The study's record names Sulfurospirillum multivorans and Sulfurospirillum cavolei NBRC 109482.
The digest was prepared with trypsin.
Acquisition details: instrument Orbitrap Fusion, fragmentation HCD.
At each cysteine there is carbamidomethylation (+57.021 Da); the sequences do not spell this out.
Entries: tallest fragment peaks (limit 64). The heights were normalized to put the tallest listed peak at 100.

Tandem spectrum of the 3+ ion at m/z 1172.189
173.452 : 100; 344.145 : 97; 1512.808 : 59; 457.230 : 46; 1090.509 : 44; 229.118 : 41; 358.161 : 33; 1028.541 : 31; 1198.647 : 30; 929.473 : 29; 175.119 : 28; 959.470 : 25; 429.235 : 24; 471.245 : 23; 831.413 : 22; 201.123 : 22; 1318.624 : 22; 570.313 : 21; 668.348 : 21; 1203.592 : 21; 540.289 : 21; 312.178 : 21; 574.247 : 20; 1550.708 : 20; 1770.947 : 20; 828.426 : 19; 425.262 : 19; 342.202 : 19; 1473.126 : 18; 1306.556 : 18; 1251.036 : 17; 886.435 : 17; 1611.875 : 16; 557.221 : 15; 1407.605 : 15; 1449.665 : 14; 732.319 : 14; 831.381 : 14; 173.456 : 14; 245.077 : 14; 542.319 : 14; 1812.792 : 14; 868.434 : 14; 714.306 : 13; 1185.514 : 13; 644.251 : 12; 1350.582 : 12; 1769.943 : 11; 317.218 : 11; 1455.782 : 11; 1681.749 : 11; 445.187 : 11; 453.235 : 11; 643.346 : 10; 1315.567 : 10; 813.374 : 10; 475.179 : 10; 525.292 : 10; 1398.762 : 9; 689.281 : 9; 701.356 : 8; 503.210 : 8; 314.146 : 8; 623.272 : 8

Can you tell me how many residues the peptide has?
29 amino acid residues.

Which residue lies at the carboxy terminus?
Arginine, symbol R.

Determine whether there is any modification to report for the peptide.
No, nothing to report.

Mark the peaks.
y1 (175.12), y2 (312.18), y3 (425.26), y4 (540.29), y5 (668.35), y6 (831.41), y7 (959.47), y8 (1090.51), y9 (1203.59), y10 (1318.62), y11 (1449.67), y12 (1550.71), y13 (1681.75), y14 (1812.79), y19²⁺ (1185.51), y20²⁺ (1251.04), y22²⁺ (1350.58), y23²⁺ (1407.61), y24²⁺ (1473.13), b2 (229.12), b3 (344.15), b4 (457.23), b5 (570.31), b6 (701.36), b8 (886.44), y21-NH3²⁺ (1306.56), a2 (201.12), a4 (429.24), a5 (542.32), internal ED (245.08), internal NAQ (314.15), internal DLL (342.20), internal EDL (358.16), internal MNAQ (445.19), internal EDLL (471.25)

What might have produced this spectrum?
VEDLLMNAQMAEDEIMMTMDIMQYQDIHR (0.99)
Likely co-fragmented peptide: ASSDNVSAVGGSLGIVTGQYYGLK (2+, m/z 1172.10): y3 (317.22), b5 (475.18), b6 (574.25), y5 (643.35), b8 (732.32), y7 (828.43), b9 (831.38), y8 (929.47), y9 (1028.54), y11 (1198.65), y13 (1398.76), y14 (1455.78), y15 (1512.81), y16 (1611.88), y18 (1769.94)